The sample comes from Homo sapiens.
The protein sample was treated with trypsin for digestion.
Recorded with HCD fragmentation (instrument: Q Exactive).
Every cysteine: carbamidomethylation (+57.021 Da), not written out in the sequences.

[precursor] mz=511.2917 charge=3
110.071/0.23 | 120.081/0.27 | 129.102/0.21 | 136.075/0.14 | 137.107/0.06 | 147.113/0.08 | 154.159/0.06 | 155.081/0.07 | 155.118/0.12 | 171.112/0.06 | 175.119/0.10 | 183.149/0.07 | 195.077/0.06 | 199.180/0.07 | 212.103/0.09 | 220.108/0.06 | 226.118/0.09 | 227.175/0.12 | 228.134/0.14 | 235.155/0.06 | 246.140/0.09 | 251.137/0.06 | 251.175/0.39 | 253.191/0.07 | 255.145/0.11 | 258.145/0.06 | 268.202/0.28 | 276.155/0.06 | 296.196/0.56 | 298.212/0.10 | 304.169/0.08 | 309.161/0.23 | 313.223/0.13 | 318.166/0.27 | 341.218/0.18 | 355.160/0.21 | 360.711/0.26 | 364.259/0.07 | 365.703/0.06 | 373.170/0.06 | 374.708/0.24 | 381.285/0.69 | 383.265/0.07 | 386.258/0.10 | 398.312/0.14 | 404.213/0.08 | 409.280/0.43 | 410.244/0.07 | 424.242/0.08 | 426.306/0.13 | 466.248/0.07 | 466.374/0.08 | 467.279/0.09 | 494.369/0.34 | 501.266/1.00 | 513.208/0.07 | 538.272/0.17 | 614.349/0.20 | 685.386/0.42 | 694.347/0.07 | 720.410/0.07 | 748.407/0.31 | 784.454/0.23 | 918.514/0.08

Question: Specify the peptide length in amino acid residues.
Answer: The peptide has 16 residues.

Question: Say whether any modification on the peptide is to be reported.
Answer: No modifications to list.

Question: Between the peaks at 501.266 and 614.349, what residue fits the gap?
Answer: The spacing comes out at 113.083. That corresponds to leucine or isoleucine (L/I), residue mass 113.084.

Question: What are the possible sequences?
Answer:
1. HKGASGPLVALPGAEK, probability 0.99

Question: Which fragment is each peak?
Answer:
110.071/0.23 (H immonium) | 120.081/0.27 (?) | 129.102/0.21 (y1-H2O) | 136.075/0.14 (?) | 137.107/0.06 (?) | 147.113/0.08 (y1) | 154.159/0.06 (?) | 155.081/0.07 (?) | 155.118/0.12 (?) | 171.112/0.06 (?) | 175.119/0.10 (?) | 183.149/0.07 (?) | 195.077/0.06 (?) | 199.180/0.07 (?) | 212.103/0.09 (?) | 220.108/0.06 (?) | 226.118/0.09 (int(PGA)) | 227.175/0.12 (?) | 228.134/0.14 (?) | 235.155/0.06 (?) | 246.140/0.09 (?) | 251.137/0.06 (y5++) | 251.175/0.39 (?) | 253.191/0.07 (?) | 255.145/0.11 (?) | 258.145/0.06 (y2-H2O) | 268.202/0.28 (?) | 276.155/0.06 (y2) | 296.196/0.56 (?) | 298.212/0.10 (?) | 304.169/0.08 (?) | 309.161/0.23 (b7-H2O++) | 313.223/0.13 (?) | 318.166/0.27 (b7++) | 341.218/0.18 (?) | 355.160/0.21 (int(PGAE)) | 360.711/0.26 (?) | 364.259/0.07 (?) | 365.703/0.06 (b8-H2O++) | 373.170/0.06 (?) | 374.708/0.24 (b8++) | 381.285/0.69 (?) | 383.265/0.07 (?) | 386.258/0.10 (?) | 398.312/0.14 (?) | 404.213/0.08 (y4) | 409.280/0.43 (?) | 410.244/0.07 (?) | 424.242/0.08 (b9++) | 426.306/0.13 (?) | 466.248/0.07 (?) | 466.374/0.08 (?) | 467.279/0.09 (?) | 494.369/0.34 (?) | 501.266/1.00 (y5) | 513.208/0.07 (?) | 538.272/0.17 (b6) | 614.349/0.20 (y6) | 685.386/0.42 (y7) | 694.347/0.07 (?) | 720.410/0.07 (a8) | 748.407/0.31 (b8) | 784.454/0.23 (y8) | 918.514/0.08 (b10)